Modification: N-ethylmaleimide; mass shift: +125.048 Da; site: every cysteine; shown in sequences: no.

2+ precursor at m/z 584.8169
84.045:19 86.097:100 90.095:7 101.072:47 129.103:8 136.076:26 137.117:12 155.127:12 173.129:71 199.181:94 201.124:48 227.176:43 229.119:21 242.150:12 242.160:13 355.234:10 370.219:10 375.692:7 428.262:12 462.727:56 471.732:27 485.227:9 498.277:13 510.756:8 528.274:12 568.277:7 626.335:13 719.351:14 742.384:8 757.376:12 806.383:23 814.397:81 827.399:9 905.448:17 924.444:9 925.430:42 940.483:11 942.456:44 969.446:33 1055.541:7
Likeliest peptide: ILQGMQQQSK(+8.01)
Match confidence: 99%
Mods: a heavy SILAC label on K10
Elemental formula: C42[13C]6H85N13[15N]2O16S
Theoretical neutral mass: 1167.6161 Da
Mass error: +2.7 ppm
Share of listed intensity explained: 67%
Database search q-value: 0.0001
Protein match: Stress-induced-phosphoprotein 1 (Stip1, Q9VPN5)
Protein's organism: Drosophila melanogaster
Precursor neutral mass: 1167.619 Da
Assignments: 84.045 -> imm. Q-17; 86.097 -> imm. L/I; 101.072 -> imm. Q; 137.117 -> y1-18; 155.127 -> y1; 199.181 -> a2; 227.176 -> b2; 242.150 -> int(LQ); 242.160 -> y2; 355.234 -> b3; 370.219 -> y3; 462.727 -> y8-18^2; 471.732 -> y8^2; 498.277 -> y4; 528.274 -> y9^2; 626.335 -> y5; 757.376 -> y6; 814.397 -> y7; 924.444 -> y8-18; 925.430 -> y8-17; 942.456 -> y8; 1055.541 -> y9

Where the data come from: Derived from Drosophila melanogaster. Sample conditions: strain: S2R+; material: cells; silac mix: Hakai knockdown (heavy) vs lacZ control knockdown (light), forward. Proteins were digested with trypsin. These are HCD spectra acquired on Q Exactive Plus.